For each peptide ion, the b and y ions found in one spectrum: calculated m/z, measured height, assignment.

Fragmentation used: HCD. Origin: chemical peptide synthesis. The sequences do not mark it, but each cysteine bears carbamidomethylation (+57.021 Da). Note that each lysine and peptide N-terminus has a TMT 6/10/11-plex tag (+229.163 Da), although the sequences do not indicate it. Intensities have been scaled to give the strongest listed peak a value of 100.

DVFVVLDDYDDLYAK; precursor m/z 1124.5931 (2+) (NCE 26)
345.197, 37 [b1]
376.276, 60 [y1]
444.266, 45 [b2]
447.313, 46 [y2]
591.334, 59 [b3]
610.376, 24 [y3]
690.402, 100 [b4]
723.460, 77 [y4]
789.471, 88 [b5]
838.487, 50 [y5]
902.555, 52 [b6]
953.514, 11 [y6]
1017.582, 60 [b7]
1132.609, 36 [b8]
1231.604, 48 [y8]
1346.631, 27 [y9]
1410.699, 16 [b10]
1459.715, 24 [y10]
1525.726, 16 [b11]
1558.784, 15 [y11]

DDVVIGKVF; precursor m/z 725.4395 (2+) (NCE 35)
345.197, 28 [b1]
460.224, 100 [b2]
559.292, 52 [b3]
593.366, 85 [b7^2]
622.413, 10 [y3]
642.900, 51 [b8^2]
658.361, 70 [b4]
679.434, 55 [y4]
771.445, 39 [b5]
792.518, 41 [y5]
828.466, 10 [b6]
891.586, 23 [y6]
990.655, 26 [y7]
1105.682, 13 [y8]

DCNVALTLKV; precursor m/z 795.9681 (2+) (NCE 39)
118.086, 2 [y1]
345.197, 100 [b1]
475.344, 50 [y2]
505.228, 27 [b2]
588.428, 22 [y3]
619.271, 85 [b3]
689.476, 26 [y4]
718.339, 62 [b4]
737.429, 16 [b9^2]
789.376, 71 [b5]
802.560, 15 [y5]
873.597, 18 [y6]
902.460, 32 [b6]
972.665, 4 [y7]
1003.508, 20 [b7]
1116.592, 5 [b8]
1246.739, 5 [y9]

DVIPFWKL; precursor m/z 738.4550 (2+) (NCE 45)
345.197, 100 [b1]
444.266, 59 [b2]
489.360, 13 [y2]
557.350, 23 [b3]
654.402, 3 [b4]
675.439, 8 [y3]
801.471, 2 [b5]
822.508, 3 [y4]
919.560, 11 [y5]

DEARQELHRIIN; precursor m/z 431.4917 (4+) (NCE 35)
133.061, 20 [y1]
246.145, 2 [y2]
326.698, 5 [y5^2]
345.197, 25 [b1]
351.193, 14 [b4^2]
383.240, 2 [y6^2]
403.546, 4 [b8^3]
415.222, 15 [b5^2]
417.242, 6 [y10^3]
455.579, 100 [b9^3]
474.240, 30 [b2]
479.743, 62 [b6^2]
493.274, 26 [b10^3]
515.330, 10 [y4]
530.969, 10 [b11^3]
536.285, 16 [b7^2]
604.815, 11 [b8^2]
652.389, 8 [y5]

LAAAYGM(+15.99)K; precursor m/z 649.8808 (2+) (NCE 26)
343.254, 100 [b1]
376.276, 30 [y1]
414.291, 79 [b2]
485.328, 71 [b3]
556.366, 87 [b4]
580.333, 59 [y3]
719.429, 58 [b5]
743.396, 63 [y4]
814.433, 56 [y5]
885.470, 71 [y6]
923.486, 9 [b7]
956.507, 94 [y7]

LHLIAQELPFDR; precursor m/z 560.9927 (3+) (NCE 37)
175.119, 25 [y1]
240.660, 20 [b2^2]
267.637, 9 [y4^2]
290.146, 2 [y2]
297.202, 27 [b3^2]
343.254, 15 [b1]
353.744, 14 [b4^2]
389.263, 13 [b5^2]
437.214, 5 [y3]
453.292, 9 [b6^2]
480.313, 100 [b2]
517.813, 6 [b7^2]
534.267, 53 [y4]
593.397, 55 [b3]
647.351, 22 [y5]
706.481, 14 [b4]
776.394, 18 [y6]
777.518, 10 [b5]
904.452, 12 [y7]
975.489, 29 [y8]
1034.620, 2 [b7]
1088.573, 4 [y9]

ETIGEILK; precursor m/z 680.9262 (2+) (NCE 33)
359.213, 64 [b1]
376.276, 100 [y1]
460.260, 46 [b2]
489.360, 57 [y2]
573.345, 49 [b3]
602.444, 37 [y3]
630.366, 39 [b4]
731.486, 17 [y4]
759.409, 61 [b5]
788.508, 79 [y5]
872.493, 38 [b6]
901.592, 26 [y6]
985.577, 35 [b7]
1002.640, 50 [y7]

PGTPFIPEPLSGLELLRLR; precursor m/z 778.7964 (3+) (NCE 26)
175.119, 18 [y1]
288.203, 4 [y2]
335.740, 14 [y5^2]
384.244, 4 [b2]
485.292, 33 [b3]
528.830, 4 [y9^2]
557.388, 2 [y4]
633.898, 100 [y11^2]
670.472, 4 [y5]
729.413, 43 [b5]
746.946, 41 [y13^2]
799.515, 4 [y6]
803.488, 4 [y14^2]
842.497, 67 [b6]
877.022, 2 [y15^2]
925.549, 47 [y16^2]
969.620, 6 [y8]
976.072, 4 [y17^2]
1004.583, 6 [y18^2]
1024.093, 8 [b17^2]
1056.652, 8 [y9]
1068.593, 45 [b8]
1080.635, 18 [b18^2]
1266.789, 12 [y11]
1492.885, 10 [y13]
1664.910, 2 [b14]

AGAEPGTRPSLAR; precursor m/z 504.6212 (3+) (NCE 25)
175.119, 5 [y1]
429.266, 3 [b3]
477.778, 100 [y9^2]
485.269, 5 [b8^2]
543.325, 4 [y5]
558.308, 47 [b4]
606.328, 1 [y12^2]
633.854, 1 [b11^2]
655.361, 1 [b5]
669.372, 10 [b12^2]

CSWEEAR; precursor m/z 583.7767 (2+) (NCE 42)
175.119, 96 [y1]
246.156, 100 [y2]
375.199, 27 [y3]
390.201, 34 [b1]
477.233, 40 [b2]
504.241, 6 [y4]
663.312, 36 [b3]
690.321, 9 [y5]
777.353, 18 [y6]
792.355, 56 [b4]
921.397, 37 [b5]

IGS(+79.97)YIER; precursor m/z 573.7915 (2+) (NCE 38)
175.119, 100 [y1]
304.162, 15 [y2]
343.254, 18 [b1]
400.276, 9 [b2]
417.246, 5 [y3]
580.309, 12 [y4]
843.422, 2 [b5]

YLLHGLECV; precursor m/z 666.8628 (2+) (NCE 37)
278.117, 17 [y2]
378.734, 48 [b4^2]
393.234, 12 [b1]
407.245, 100 [b5^2]
463.787, 15 [b6^2]
506.318, 29 [b2]
528.308, 24 [b7^2]
608.323, 6 [b8^2]
619.402, 58 [b3]
714.324, 2 [y6]
756.461, 10 [b4]
813.482, 9 [b5]
926.566, 3 [b6]
1055.609, 2 [b7]

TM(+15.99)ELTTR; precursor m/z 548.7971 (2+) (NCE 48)
175.119, 100 [y1]
276.167, 24 [y2]
331.218, 29 [b1]
377.214, 10 [y3]
478.253, 9 [b2]
490.298, 46 [y4]
607.296, 15 [b3]
619.341, 16 [y5]
720.380, 2 [b4]